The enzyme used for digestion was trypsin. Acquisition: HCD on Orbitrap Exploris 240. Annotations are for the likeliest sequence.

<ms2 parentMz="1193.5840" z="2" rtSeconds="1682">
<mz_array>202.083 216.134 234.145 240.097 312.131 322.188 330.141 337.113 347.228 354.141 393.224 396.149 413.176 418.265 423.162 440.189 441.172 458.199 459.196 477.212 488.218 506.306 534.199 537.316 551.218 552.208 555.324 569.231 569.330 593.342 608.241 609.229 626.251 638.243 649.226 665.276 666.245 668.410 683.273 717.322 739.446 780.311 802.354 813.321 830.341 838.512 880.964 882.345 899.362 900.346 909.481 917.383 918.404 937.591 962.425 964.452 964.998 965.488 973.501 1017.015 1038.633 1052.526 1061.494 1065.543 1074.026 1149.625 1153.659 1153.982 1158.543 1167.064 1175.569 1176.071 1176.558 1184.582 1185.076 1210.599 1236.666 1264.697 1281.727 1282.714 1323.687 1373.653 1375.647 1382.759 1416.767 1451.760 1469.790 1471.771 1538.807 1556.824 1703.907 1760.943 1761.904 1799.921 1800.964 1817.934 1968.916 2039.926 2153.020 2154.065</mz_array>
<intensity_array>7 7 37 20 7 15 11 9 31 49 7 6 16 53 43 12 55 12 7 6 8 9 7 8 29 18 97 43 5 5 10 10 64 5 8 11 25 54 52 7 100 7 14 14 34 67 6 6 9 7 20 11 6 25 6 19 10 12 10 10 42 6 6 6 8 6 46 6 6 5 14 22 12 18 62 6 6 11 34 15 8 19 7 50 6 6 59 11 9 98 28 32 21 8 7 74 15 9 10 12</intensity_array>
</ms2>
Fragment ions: [(739.446, "y7+"), (1556.824, "y15+"), (555.324, "y5+"), (1817.934, "y18+"), (838.512, "y8+"), (626.251, "b6+"), (1185.076, "p-NH3++"), (1469.790, "y14+"), (441.172, "b4+"), (668.410, "y6+"), (418.265, "y4+"), (683.273, "b7+"), (1382.759, "y13+"), (354.141, "b3+"), (1153.659, "y11+"), (423.162, "b4-H2O+"), (569.231, "b5+"), (1038.633, "y10+"), (234.145, "y2+"), (830.341, "b8+"), (1281.727, "y12+"), (347.228, "y3+"), (551.218, "b5-H2O+"), (1703.907, "y16+"), (666.245, "b7-NH3+"), (937.591, "y9+"), (240.097, "b2+"), (909.481, "y18++"), (1184.582, "p-H2O++"), (552.208, "b5-NH3+"), (413.176, "a4+"), (1968.916, "b19+"), (322.188, "internal ALH"), (813.321, "b8-NH3+"), (458.199, "internal QNSQ"), (1264.697, "y12-NH3+"), (330.141, "internal QNS"), (917.383, "b9+"), (964.998, "y19-NH3++"), (973.501, "y19++"), (609.229, "b6-NH3+"), (2153.020, "b21+"), (1017.015, "y20++"), (608.241, "b6-H2O+"), (337.113, "b3-NH3+"), (2039.926, "b20+"), (899.362, "b9-H2O+"), (1538.807, "y15-H2O+"), (1799.921, "y18-H2O+"), (537.316, "y5-H2O+"), (1074.026, "y21++"), (900.346, "b9-NH3+"), (216.134, "y2-H2O+"), (393.224, "internal ALHA"), (312.131, "internal QNS-H2O"), (202.083, "internal NS"), (880.964, "y17++")]
Peptide: (-17.03)-QQNSQGGFSSTQDTVVALHALSK
Probability: 99%
Matched intensity: 80%; Cleavages seen: 20 of 22